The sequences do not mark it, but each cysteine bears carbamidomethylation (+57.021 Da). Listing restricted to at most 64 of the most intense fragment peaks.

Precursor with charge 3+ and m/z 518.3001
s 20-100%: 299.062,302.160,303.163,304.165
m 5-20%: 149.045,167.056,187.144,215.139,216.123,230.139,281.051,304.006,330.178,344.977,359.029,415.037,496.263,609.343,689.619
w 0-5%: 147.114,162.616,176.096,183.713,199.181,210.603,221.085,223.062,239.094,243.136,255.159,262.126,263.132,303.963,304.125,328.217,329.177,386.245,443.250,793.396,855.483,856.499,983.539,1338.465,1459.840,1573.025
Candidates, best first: {"TLLLEQFVLPHSR": "90%"}
PTMs: none | Formula: C72H117N19O19 | Calculated monoisotopic mass: 1551.8773 Da | Bond coverage: 6 of 12 | Protein match: Peroxisomal sarcosine oxidase (pipox, Q1JQ42) | Protein positions: 49-61 | Observed mass: 1551.878 Da | Order not shown by the fragments: T1-L2, L4-E5, F7-V8, P10-R13
Fragment annotation: 187.14 (a2), 215.14 (b2), 328.22 (b3), 496.26 (y4), 609.34 (y5), 855.48 (y7), 983.54 (y8)

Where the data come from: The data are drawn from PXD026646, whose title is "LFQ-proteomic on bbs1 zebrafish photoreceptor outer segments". Material from Danio rerio was analysed. Study of the role of Bbs1/BBSome in zebrafish photoreceptor outer segment protein composition. Outer segments were mechanically isolated and sucrose-gradient enriched from adult (5 month) zygotic bbs1 mutants and wild-type sibling controls (4 pooled samples each) and analysed by label-free quantitative proteomics. Outer segments isolated from dissected retinae, sucrose gradient enrichment, iST kit digestion (trypsin), iRT spike-in; nanoLC C18 (M-Class) on Q Exactive HF-X, DDA top20 HCD, label-free quantification. Conditions of this sample: material: photoreceptor outer segments (retina); genotype: bbs1 knockout; time: adult, 5 months; extract: sucrose gradient enriched outer segments. Enzyme: trypsin. The fragments were produced by HCD.